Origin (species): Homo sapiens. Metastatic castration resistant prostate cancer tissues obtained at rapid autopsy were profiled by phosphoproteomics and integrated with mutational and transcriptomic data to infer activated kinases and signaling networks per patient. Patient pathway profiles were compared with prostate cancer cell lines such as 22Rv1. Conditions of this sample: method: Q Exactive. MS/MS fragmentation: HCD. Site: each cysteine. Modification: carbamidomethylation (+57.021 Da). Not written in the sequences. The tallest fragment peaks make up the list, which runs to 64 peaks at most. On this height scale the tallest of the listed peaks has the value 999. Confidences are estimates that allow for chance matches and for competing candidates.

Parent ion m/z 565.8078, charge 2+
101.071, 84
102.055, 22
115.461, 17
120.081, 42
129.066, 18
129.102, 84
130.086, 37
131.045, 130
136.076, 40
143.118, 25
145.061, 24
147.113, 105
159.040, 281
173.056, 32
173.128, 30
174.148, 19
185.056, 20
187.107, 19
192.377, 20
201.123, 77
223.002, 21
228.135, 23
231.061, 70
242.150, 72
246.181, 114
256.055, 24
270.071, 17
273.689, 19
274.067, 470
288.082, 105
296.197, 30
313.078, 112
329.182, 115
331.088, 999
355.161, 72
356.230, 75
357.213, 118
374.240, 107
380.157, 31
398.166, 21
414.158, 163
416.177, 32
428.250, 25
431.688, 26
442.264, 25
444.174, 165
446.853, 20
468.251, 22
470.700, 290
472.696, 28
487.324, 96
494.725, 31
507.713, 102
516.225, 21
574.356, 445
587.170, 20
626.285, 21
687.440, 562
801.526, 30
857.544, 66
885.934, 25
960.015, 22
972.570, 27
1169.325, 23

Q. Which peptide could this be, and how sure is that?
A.
* [Carbamyl]-DDGLISLQVK [firm, 99%]

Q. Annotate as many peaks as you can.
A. 147.113 (y1), 246.181 (y2), 374.240 (y3), 487.324 (y4), 574.356 (y5), 687.440 (y6), 857.544 (y8), 972.570 (y9), 159.040 (b1), 274.067 (b2), 331.088 (b3), 444.174 (b4), 129.102 (y1-18), 130.086 (y1-17), 356.230 (y3-18), 357.213 (y3-17), 256.055 (b2-18), 313.078 (b3-18), 131.045 (a1), 416.177 (a4), 145.061 (int(DG-28)), 173.056 (int(DG)), 173.128 (int(IS-28)), 201.123 (int(IS)), 228.135 (int(QV)), 242.150 (int(LQ)), 329.182 (int(SLQ)), 428.250 (int(SLQV)), 442.264 (int(ISLQ)), 101.071 (Imm-Q)